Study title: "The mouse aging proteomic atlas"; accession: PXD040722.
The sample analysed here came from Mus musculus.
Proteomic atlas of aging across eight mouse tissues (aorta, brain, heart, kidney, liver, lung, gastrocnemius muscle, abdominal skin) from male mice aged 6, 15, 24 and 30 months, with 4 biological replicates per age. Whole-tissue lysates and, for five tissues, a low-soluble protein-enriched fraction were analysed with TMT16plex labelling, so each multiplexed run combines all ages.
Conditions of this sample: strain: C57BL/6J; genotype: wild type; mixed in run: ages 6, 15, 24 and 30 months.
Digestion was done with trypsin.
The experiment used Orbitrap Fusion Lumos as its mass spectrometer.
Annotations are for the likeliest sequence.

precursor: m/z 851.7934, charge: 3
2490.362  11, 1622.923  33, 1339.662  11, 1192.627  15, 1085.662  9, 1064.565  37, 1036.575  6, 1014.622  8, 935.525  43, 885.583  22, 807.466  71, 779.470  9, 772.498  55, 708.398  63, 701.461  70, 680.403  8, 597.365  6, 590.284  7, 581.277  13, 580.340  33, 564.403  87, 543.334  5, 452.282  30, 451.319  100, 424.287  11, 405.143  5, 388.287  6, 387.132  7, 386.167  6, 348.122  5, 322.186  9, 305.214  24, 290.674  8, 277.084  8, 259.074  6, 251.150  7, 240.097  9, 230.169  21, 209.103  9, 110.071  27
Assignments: 451.32 = y(1); 564.40 = y(2); 807.47 = b(4); 701.46 = y(3); 708.40 = b(3); 772.50 = y(4); 935.53 = b(5); 1064.57 = b(6); 580.34 = b(2); 452.28 = b(1); 110.07 = H immonium; 305.21 = tag ion; 885.58 = y(5); 1192.63 = b(7); 424.29 = a(1); 1339.66 = b(8); 779.47 = a(4); 1085.66 = y(7); 322.19 = internal IAH; 209.10 = internal AH; 277.08 = internal M[+15.9949]E; 680.40 = a(3); 1014.62 = y(6); 251.15 = internal HL; 387.13 = internal EQM[+15.9949]-H2O; 386.17 = internal QEQ; 259.07 = internal M[+15.9949]E-H2O; 1036.58 = a(6); 405.14 = internal EQM[+15.9949]; 543.33 = y(7)^2+; 348.12 = internal M[+15.9949]EA
Sequence: [+304.2071]-FQQVQEQM[+15.9949]EAEIAHLK[+304.2071] (confidence 99%)
Mods: a TMTpro tag on the N-terminus, oxidation on M8 and a TMTpro tag on K16
Chemical formula: C100[13C]14H183N25[15N]4O34S
Precursor error: +1.2 ppm
Cleavages seen: 15 of 15
Taxon: Mus musculus
Precursor neutral mass: 2552.358 Da
Residues whose order the peaks leave open: none